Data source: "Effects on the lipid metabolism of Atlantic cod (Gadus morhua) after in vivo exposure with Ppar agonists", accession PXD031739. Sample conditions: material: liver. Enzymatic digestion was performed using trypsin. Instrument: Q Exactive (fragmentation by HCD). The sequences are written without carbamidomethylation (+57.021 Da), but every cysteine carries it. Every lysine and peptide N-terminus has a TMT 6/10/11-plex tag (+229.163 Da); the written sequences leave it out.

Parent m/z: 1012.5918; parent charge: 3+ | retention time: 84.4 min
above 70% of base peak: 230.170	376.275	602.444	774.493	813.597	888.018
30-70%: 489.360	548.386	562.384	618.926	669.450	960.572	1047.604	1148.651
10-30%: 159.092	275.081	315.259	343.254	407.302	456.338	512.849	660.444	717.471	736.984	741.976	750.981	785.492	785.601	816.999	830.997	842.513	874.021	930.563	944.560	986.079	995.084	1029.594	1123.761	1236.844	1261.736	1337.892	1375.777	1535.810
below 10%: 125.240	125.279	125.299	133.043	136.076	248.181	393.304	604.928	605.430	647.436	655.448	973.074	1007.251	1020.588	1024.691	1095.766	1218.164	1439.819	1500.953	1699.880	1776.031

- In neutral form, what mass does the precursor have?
  With 1.00728 as the proton mass, (m/z − 1.00728) × 3 = 3034.754 Da.

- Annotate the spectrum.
  133.043 C(cam) immonium | 136.076 Y immonium | 159.092 W immonium | 230.170 cleaved tag | 275.081 int(CN) | 315.259 a1 | 343.254 b1 | 376.275 y1 | 407.302 b3++ | 456.338 b2 | 489.360 y2 | 512.849 b6++ | 562.384 b7++ | 602.444 y3 | 618.926 b8++ | 660.444 b9-H2O++ | 669.450 b9++ | 717.471 y4 | 741.976 b10-H2O++ | 750.981 b10++ | 774.493 y5 | 785.601 a3 | 813.597 b3 | 830.997 b11++ | 888.018 b12++ | 944.560 b13++ | 960.572 y6 | 986.079 b14-H2O++ | 995.084 b14++ | 1024.691 b6 | 1029.594 y7-H2O | 1047.604 y7 | 1095.766 a7 | 1123.761 b7 | 1148.651 y8 | 1236.844 b8 | 1261.736 y9 | 1337.892 b9 | 1375.777 y10 | 1500.953 b10 | 1535.810 y11

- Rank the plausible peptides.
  {"LLKPGGVLTYCNLTSWGDLLK": 0.99}

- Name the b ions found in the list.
  b1, b2, b3, b6, b7, b8, b9, b10, b11, b12, b13 and b14.

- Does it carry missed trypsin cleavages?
  Count: 0.